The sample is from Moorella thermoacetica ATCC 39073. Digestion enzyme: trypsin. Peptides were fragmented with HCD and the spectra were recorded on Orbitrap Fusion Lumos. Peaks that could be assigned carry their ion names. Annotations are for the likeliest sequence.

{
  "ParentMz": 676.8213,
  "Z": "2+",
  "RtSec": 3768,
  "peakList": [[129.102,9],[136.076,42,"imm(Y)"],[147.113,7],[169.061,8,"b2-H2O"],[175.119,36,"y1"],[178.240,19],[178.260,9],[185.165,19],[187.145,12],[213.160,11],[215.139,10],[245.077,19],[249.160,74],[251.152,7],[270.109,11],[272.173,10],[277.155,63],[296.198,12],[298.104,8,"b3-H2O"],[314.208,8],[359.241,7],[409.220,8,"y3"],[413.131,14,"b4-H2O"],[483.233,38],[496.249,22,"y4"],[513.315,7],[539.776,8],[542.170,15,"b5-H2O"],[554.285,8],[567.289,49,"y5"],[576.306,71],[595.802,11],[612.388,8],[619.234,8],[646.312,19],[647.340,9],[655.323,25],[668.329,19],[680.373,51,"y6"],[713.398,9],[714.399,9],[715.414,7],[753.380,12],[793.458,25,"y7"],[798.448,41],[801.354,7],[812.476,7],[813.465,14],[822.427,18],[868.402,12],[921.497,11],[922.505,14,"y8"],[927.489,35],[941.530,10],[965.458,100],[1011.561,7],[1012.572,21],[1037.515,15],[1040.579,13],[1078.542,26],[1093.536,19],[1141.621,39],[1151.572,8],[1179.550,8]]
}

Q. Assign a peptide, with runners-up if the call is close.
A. EGEDELLASAYR
Conf.: very strong, 99%
Runners-up: none in contention

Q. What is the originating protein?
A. Appr-1-p processing (Moth_0135, Q2RM65), residues 96 to 107 (not unique: other genes encoding it, 1).

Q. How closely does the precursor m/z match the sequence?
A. Taking 676.8201 as the calculated m/z, the error equals +1.8 ppm.

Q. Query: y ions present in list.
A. y1, y3, y4, y5, y6, y7 and y8.